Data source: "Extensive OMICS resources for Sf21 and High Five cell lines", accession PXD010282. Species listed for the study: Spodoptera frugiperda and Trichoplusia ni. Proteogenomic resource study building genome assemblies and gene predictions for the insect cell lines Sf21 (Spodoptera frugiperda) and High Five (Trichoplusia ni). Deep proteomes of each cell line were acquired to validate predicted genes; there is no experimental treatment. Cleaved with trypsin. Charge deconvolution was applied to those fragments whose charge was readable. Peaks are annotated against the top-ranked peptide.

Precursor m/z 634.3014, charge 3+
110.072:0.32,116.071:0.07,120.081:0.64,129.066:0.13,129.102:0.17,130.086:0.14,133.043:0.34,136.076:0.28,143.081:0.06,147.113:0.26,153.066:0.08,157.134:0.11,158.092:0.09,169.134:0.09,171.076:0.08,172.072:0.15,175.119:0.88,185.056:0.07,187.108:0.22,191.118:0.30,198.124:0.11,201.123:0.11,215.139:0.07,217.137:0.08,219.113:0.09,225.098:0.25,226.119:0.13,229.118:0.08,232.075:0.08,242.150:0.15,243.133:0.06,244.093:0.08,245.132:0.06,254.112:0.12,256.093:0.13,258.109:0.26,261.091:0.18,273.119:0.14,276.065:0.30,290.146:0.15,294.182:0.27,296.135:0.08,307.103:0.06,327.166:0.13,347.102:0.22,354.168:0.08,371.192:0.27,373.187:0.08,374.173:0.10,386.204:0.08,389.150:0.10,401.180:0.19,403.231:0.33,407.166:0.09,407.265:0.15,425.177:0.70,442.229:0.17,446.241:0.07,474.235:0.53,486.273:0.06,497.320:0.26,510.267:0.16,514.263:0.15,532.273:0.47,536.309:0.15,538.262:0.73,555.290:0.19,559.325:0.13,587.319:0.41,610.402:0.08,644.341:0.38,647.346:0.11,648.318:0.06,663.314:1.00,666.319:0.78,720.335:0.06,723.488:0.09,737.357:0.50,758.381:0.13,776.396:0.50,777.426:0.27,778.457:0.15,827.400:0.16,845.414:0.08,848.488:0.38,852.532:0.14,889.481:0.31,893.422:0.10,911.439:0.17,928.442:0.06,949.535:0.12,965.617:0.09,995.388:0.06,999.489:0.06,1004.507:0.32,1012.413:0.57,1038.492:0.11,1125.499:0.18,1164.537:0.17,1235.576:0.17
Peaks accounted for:
y1 175.12
y2 290.15
y3 403.23
y4 532.27
y5 663.31
y6 776.40
y7 889.48
y8 1004.51
y9 1164.54
y10 1235.58
b2 225.10
b3 296.14
b4 425.18
b5 538.26
b6 666.32
b7 737.36
b9 1012.41
b10 1125.50
y1-NH3 158.09
y2-NH3 273.12
y3-NH3 386.20
y4-H2O 514.26
y6-H2O 758.38
b4-H2O 407.17
b7-NH3 720.34
b9-NH3 995.39
a5 510.27
internal-DL-CO 201.12
internal-EI-CO 215.14
internal-LM-CO 217.14
internal-DL 229.12
internal-AC(cam) 232.08
internal-IQ 242.15
internal-EI 243.13
internal-LM 245.13
internal-ME 261.09
internal-C(cam)D 276.07
internal-AC(cam)D 347.10
internal-EIQ 371.19
internal-LME 374.17
internal-C(cam)DL 389.15
internal-AEIQ 442.23
immonium H 110.07
immonium C(cam) 133.04
Best hit: HSAEIQAC(cam)DLLMEIDR
Confidence: 99%
Mods: carbamidomethylation on C8 | Backbone bonds with an ion: 14 of 15 | Measured neutral mass: 1899.882 Da | Order not shown by the fragments: H1-S2